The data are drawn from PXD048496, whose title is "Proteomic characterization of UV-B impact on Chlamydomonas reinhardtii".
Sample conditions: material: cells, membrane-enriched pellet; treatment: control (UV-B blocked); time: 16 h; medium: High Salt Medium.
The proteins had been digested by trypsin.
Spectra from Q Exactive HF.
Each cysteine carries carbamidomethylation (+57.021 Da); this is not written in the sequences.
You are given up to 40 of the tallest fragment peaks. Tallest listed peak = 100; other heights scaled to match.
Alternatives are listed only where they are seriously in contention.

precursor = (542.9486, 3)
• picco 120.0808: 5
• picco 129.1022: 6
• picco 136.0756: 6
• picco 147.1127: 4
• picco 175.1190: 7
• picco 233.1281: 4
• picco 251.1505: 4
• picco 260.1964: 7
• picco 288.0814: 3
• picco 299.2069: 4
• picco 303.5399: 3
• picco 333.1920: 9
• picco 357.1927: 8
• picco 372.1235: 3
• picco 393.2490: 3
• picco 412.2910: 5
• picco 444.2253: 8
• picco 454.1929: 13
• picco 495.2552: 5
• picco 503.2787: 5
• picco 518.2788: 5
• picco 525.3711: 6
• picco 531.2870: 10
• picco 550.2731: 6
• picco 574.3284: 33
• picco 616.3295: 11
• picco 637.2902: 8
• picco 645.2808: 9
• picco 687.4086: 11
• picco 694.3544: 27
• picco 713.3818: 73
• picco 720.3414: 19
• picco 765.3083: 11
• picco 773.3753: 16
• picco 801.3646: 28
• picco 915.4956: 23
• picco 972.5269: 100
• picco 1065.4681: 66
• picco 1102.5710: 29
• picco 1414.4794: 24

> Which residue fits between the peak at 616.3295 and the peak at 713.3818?
The gap is 97.0523, which matches proline (P), residue mass 97.0528.

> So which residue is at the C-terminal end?
That is lysine (K).

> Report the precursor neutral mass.
1625.824 Da, obtained as 3 × (m/z − 1.00728).

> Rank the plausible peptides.
LHSFCVGLPGSPDLK (99%)

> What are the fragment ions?
immonium F = 120.08, y1-H2O = 129.10, y1 = 147.11, b2 = 251.15, y2 = 260.20, y7^2 = 357.19, internal-PGSPD = 454.19, y6 = 616.33, b5 = 645.28, y7 = 713.38, a7 = 773.38, b7 = 801.36

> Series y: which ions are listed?
y1, y2, y6 and y7.